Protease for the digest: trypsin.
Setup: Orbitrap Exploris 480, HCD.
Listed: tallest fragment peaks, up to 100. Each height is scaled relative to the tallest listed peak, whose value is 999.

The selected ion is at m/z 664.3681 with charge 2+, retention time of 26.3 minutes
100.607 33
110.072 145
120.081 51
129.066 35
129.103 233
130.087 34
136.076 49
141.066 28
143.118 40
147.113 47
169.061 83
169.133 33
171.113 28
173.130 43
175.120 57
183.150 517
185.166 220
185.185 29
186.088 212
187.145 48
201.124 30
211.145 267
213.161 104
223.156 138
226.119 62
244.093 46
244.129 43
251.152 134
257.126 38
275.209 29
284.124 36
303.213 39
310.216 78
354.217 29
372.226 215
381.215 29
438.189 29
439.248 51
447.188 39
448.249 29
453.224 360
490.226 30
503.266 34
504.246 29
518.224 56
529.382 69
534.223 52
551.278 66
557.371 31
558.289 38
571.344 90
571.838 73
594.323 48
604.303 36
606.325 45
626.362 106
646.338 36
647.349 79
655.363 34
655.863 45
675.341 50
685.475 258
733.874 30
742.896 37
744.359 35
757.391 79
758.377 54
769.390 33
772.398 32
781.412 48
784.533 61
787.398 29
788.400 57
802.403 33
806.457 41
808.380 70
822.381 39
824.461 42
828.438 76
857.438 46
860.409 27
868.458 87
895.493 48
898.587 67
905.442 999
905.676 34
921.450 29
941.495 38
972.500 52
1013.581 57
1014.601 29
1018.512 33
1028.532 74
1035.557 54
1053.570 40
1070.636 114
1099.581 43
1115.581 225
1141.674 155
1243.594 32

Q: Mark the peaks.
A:
m/z 147.113: y(1)
m/z 372.226: y(3)
m/z 606.325: y(5)
m/z 808.380: y(7)
m/z 905.442: y(8)
m/z 453.224: y(8)++
m/z 1018.512: y(9)
m/z 1115.581: y(10)
m/z 558.289: y(10)++
m/z 213.161: b(2)
m/z 310.216: b(3)
m/z 1053.570: b(10)
m/z 129.103: y(1)-H2O
m/z 130.087: y(1)-NH3
m/z 354.217: y(3)-H2O
m/z 1035.557: b(10)-H2O
m/z 185.166: a(2)
m/z 655.363: prec-H2O++
m/z 655.863: prec-NH3++
m/z 447.188: internal-DAYP
m/z 534.223: internal-PSDAY
m/z 136.076: Imm-Y

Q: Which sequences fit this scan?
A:
1. VLPIPSDAYPQK | 0.99
Likely co-fragmented peptide: RIINEPTAASLAYGFDKK (3+, m/z 665.37): y(2) 275.209, b(5) 626.362, y(6) 757.391, b(7) 824.461, y(10) 1099.581